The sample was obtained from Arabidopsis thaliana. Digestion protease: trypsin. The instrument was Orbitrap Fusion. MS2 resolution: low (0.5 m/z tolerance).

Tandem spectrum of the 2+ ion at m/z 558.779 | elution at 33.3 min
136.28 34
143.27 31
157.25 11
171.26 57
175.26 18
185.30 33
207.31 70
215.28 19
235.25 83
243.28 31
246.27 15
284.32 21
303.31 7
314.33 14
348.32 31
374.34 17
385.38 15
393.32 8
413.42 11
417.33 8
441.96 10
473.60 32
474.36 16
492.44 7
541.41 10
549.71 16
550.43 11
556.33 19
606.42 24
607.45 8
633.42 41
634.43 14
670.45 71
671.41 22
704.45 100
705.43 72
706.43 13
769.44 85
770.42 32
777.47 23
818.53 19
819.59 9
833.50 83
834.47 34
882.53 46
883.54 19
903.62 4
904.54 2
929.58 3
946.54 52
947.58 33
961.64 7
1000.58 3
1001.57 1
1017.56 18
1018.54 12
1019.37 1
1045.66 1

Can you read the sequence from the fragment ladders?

The precursor sits at m/z 558.779 with charge 2+, so the neutral mass is 1115.543 Da.

y series, reading in from the C-terminus, initial value water plus a proton (19.018):
y1 175.26: +156.24 = R
y2 246.27: +71.01 = A
y3 393.32: +147.05 = perhaps F, or M(+15.99)
y4 556.33: +163.01 = Y
y5 670.45: +114.12 = N
y6 769.44: +98.99 = V
y7 882.53: +113.09 = L/I
y8 1045.66: +163.13 = Y
How far from the last y ion to MH+? 70.89 = A

With a proton (1.007) as the starting point, the b ladder from the N-terminus reads:
b2 235.25: +234.24 = tentatively A + Y, or F + S, or H + P, or M(+15.99) + S, order unknown
b3 348.32: +113.07 = L/I

That gives AYLVNY<gap 147.05>AR; these steps do not settle the rest. Leu and Ile weigh the same, so both are written L.

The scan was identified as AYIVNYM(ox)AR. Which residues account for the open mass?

M(ox) weighs 147.035, for the gap of 147.05.
Peptide mass: 1115.543 Da (calculated).

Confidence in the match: 99%
Assignments:
* 136.28 = immonium Y
* 157.25 = y_1-18
* 175.26 = y_1
* 207.31 = a_2
* 235.25 = b_2
* 246.27 = y_2
* 348.32 = b_3
* 385.38 = y_6^2
* 393.32 = y_3
* 441.96 = y_7^2
* 549.71 = precursor-18^2
* 556.33 = y_4
* 670.45 = y_5
* 671.41 = y_5 13C
* 769.44 = y_6
* 770.42 = y_6 13C
* 882.53 = y_7
* 883.54 = y_7 13C
* 1045.66 = y_8